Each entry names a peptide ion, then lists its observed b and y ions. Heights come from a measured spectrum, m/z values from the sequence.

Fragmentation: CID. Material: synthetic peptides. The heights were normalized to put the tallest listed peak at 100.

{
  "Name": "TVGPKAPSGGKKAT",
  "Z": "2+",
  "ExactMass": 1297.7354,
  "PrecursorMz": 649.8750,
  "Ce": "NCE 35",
  "msms": [[590.346, 100, "b13²⁺"], [554.827, 79, "b12²⁺"], [549.817, 35, "y12²⁺"], [980.552, 29, "b11"], [745.420, 16, "y8"], [490.780, 14, "b11²⁺"], [319.198, 8, "y3"], [599.351, 7, "y13²⁺"], [816.457, 7, "y9"], [521.306, 6, "y11²⁺"], [852.457, 6, "b10"], [483.293, 4, "b5"], [1098.627, 4, "y12"], [426.732, 2, "b10²⁺"], [472.780, 2, "y10²⁺"], [795.436, 2, "b9"], [1041.605, 2, "y11"], [447.293, 1, "y4"], [504.314, 1, "y5"], [738.414, 1, "b8"]]
}

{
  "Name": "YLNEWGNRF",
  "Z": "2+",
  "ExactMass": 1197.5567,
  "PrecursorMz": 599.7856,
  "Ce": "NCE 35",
  "msms": [[517.246, 100, "b8²⁺"], [493.252, 59, "y4"], [922.417, 57, "y7"], [679.331, 49, "y5"], [808.374, 21, "y6"], [277.155, 20, "b2"], [520.240, 20, "b4"], [518.254, 18, "y8²⁺"], [706.320, 16, "b5"], [391.198, 12, "b3"], [436.230, 11, "y3"], [1033.485, 10, "b8"], [461.712, 9, "y7²⁺"], [322.187, 5, "y2"], [763.341, 5, "b6"], [877.384, 3, "b7"], [1035.501, 2, "y8"], [247.130, 1, "y4²⁺"], [340.169, 1, "y5²⁺"], [404.690, 1, "y6²⁺"]]
}

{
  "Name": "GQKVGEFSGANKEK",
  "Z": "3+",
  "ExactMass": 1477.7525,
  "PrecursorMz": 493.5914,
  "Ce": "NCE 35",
  "msms": [[647.344, 100, "y12²⁺"], [583.296, 47, "y11²⁺"], [646.352, 40, "y6"], [440.730, 35, "y8²⁺"], [599.315, 32, "b6"], [666.831, 32, "b13²⁺"], [733.384, 26, "y7"], [533.762, 23, "y10²⁺"], [367.196, 21, "y7²⁺"], [518.293, 15, "y4"], [323.680, 12, "y6²⁺"], [589.330, 12, "y5"], [746.383, 12, "b7"], [413.251, 10, "b4"], [470.272, 7, "b5"], [186.087, 6, "b2"], [417.211, 5, "b8²⁺"], [880.452, 5, "y8"], [404.250, 4, "y3"], [602.309, 4, "b12²⁺"], [833.415, 4, "b8"], [295.169, 3, "y5²⁺"], [314.182, 3, "b3"], [481.241, 3, "b10²⁺"], [890.437, 3, "b9"], [147.113, 2, "y1"], [207.129, 2, "b4²⁺"], [276.155, 2, "y2"], [445.722, 2, "b9²⁺"], [505.251, 2, "y9²⁺"], [711.373, 2, "y13²⁺"], [1066.516, 2, "y10"], [373.695, 1, "b7²⁺"]]
}

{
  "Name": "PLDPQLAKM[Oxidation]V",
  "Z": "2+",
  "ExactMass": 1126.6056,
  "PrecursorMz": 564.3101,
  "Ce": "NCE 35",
  "msms": [[802.449, 100, "y7"], [326.171, 77, "b3"], [917.476, 29, "y8"], [505.771, 26, "b9²⁺"], [735.404, 25, "b7"], [863.499, 24, "b8"], [393.217, 18, "y3"], [664.366, 15, "b6"], [464.254, 14, "y4"], [211.144, 12, "b2"], [551.282, 12, "b5"], [265.122, 11, "y2"], [577.338, 6, "y5"], [401.728, 5, "y7²⁺"], [459.242, 4, "y8²⁺"], [515.784, 4, "y9²⁺"], [1030.560, 3, "y9"], [432.253, 2, "b8²⁺"], [705.396, 2, "y6"], [423.224, 1, "b4"]]
}

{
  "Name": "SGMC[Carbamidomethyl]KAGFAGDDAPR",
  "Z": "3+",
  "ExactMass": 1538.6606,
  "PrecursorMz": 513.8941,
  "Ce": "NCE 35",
  "msms": [[630.284, 100, "y6"], [632.791, 52, "y12²⁺"], [573.263, 36, "y5"], [458.236, 33, "y4"], [698.311, 32, "y13²⁺"], [455.699, 31, "b9²⁺"], [701.321, 31, "y7"], [351.164, 24, "y7²⁺"], [343.209, 21, "y3"], [839.354, 19, "b8"], [420.181, 17, "b8²⁺"], [436.132, 17, "b4"], [272.172, 15, "y2"], [484.210, 15, "b10²⁺"], [541.723, 14, "b11²⁺"], [635.264, 13, "b6"], [552.775, 12, "y11²⁺"], [599.237, 12, "b12²⁺"], [910.391, 10, "b9"], [488.728, 9, "y10²⁺"], [564.227, 9, "b5"], [315.646, 8, "y6²⁺"], [692.285, 8, "b7"], [175.119, 7, "y1"], [276.101, 7, "b3"], [424.698, 6, "y8²⁺"], [634.755, 6, "b13²⁺"], [726.822, 6, "y14²⁺"], [453.209, 5, "y9²⁺"], [683.282, 5, "b14²⁺"], [287.135, 3, "y5²⁺"], [967.412, 2, "b10"], [318.136, 1, "b6²⁺"], [346.646, 1, "b7²⁺"], [905.411, 1, "y9"]]
}

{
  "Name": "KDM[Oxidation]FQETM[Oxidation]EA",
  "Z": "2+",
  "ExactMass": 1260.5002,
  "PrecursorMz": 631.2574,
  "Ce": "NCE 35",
  "msms": [[586.734, 100, "b9²⁺"], [795.334, 40, "b6"], [1043.417, 36, "b8"], [666.292, 29, "b5"], [467.181, 23, "y4"], [896.382, 23, "b7"], [596.223, 20, "y5"], [538.233, 16, "b4"], [522.212, 12, "b8²⁺"], [366.133, 11, "y3"], [724.282, 10, "y6"], [871.350, 7, "y7"], [391.165, 6, "b3"], [219.098, 5, "y2"], [448.695, 4, "b7²⁺"], [1018.386, 2, "y8"]]
}

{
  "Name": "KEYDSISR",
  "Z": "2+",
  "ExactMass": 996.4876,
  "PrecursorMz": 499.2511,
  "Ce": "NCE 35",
  "msms": [[869.400, 100, "y7"], [740.357, 81, "y6"], [462.267, 49, "y4"], [536.235, 25, "b4"], [577.294, 19, "y5"], [421.208, 7, "b3"], [258.145, 6, "b2"], [262.151, 4, "y2"], [375.235, 4, "y3"], [175.119, 3, "y1"], [736.351, 3, "b6"], [823.383, 3, "b7"]]
}

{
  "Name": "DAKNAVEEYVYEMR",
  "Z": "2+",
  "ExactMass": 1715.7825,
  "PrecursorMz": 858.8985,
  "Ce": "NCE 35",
  "msms": [[801.385, 100, "y13²⁺"], [1118.482, 71, "y8"], [1119.532, 55, "b10"], [765.867, 51, "y12²⁺"], [1217.551, 36, "y9"], [989.440, 33, "y7"], [1402.631, 31, "y11"], [1288.588, 27, "y10"], [598.265, 25, "y4"], [599.315, 25, "b6"], [697.334, 17, "y5"], [728.357, 16, "b7"], [306.159, 12, "y2"], [429.209, 8, "b4"], [500.246, 8, "b5"], [771.843, 8, "b13²⁺"], [435.202, 7, "y3"], [1020.463, 7, "b9"], [1411.638, 7, "b12"], [495.223, 4, "y7²⁺"], [701.819, 4, "y11²⁺"], [706.322, 4, "b12²⁺"], [1282.595, 4, "b11"], [315.166, 3, "b3"], [559.745, 3, "y8²⁺"], [609.279, 3, "y9²⁺"], [644.798, 3, "y10²⁺"], [1542.678, 3, "b13"], [510.735, 1, "b9²⁺"], [641.801, 1, "b11²⁺"]]
}

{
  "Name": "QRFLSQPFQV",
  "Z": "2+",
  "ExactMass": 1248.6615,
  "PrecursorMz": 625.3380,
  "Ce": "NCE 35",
  "msms": [[760.410, 100, "b6"], [490.266, 89, "y4"], [566.799, 84, "b9²⁺"], [1004.531, 19, "b8"], [545.319, 17, "b4"], [246.145, 9, "y2"], [705.357, 9, "y6"], [502.769, 7, "b8²⁺"], [632.352, 7, "b5"], [965.509, 7, "y8"], [285.167, 5, "b2"], [429.235, 3, "b7²⁺"], [618.325, 3, "y5"], [393.213, 2, "y3"], [432.235, 2, "b3"], [857.463, 1, "b7"]]
}

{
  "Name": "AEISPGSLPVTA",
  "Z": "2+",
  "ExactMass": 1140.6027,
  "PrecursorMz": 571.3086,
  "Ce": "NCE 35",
  "msms": [[500.308, 100, "y5"], [741.414, 96, "y8"], [642.309, 86, "b7"], [755.393, 73, "b8"], [387.224, 63, "y4"], [401.203, 57, "b4"], [951.515, 43, "b10"], [828.446, 36, "y9"], [201.087, 21, "b2"], [191.103, 20, "y2"], [314.171, 20, "b3"], [555.277, 20, "b6"], [498.256, 11, "b5"], [587.340, 4, "y6"], [644.361, 4, "y7"], [852.446, 4, "b9"], [941.530, 4, "y10"], [1052.562, 3, "b11"]]
}

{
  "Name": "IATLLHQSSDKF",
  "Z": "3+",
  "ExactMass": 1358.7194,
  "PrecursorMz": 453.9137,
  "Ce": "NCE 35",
  "msms": [[588.306, 100, "y10²⁺"], [623.825, 27, "y11²⁺"], [481.241, 26, "y8²⁺"], [185.128, 14, "b2"], [537.783, 12, "y9²⁺"], [424.698, 7, "y7²⁺"], [597.828, 7, "b11²⁺"], [166.086, 5, "y1"], [432.751, 4, "b8²⁺"], [399.260, 3, "b4"], [583.272, 3, "y5"], [286.176, 2, "b3"], [294.181, 2, "y2"], [356.169, 2, "y6²⁺"], [409.208, 2, "y3"], [496.240, 2, "y4"], [512.344, 2, "b5"], [533.780, 2, "b10²⁺"], [649.403, 1, "b6"], [711.331, 1, "y6"]]
}

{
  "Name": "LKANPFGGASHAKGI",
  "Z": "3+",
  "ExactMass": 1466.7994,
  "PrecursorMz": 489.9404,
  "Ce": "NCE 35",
  "msms": [[613.817, 100, "y13²⁺"], [521.277, 38, "y11²⁺"], [677.865, 33, "y14²⁺"], [640.349, 14, "b13²⁺"], [797.426, 13, "y9"], [427.266, 11, "b4"], [578.299, 10, "y12²⁺"], [242.186, 9, "b2"], [472.253, 9, "b10²⁺"], [612.346, 9, "y6"], [668.860, 8, "b14²⁺"], [576.301, 7, "b12²⁺"], [683.383, 7, "y7"], [399.217, 6, "y9²⁺"], [428.737, 6, "b9²⁺"], [525.314, 6, "y5"], [388.255, 5, "y4"], [306.677, 4, "y6²⁺"], [313.223, 4, "b3"], [342.195, 4, "y7²⁺"], [370.706, 4, "y8²⁺"], [472.751, 4, "y10²⁺"], [263.161, 3, "y5²⁺"], [317.218, 3, "y3"], [524.319, 3, "b5"], [540.783, 3, "b11²⁺"], [740.405, 3, "y8"], [1041.548, 3, "y11"], [189.123, 2, "y2"], [393.219, 2, "b8²⁺"], [671.388, 2, "b6"], [785.430, 2, "b8"], [856.468, 2, "b9"], [944.495, 2, "y10"], [336.197, 1, "b6²⁺"], [728.409, 1, "b7"]]
}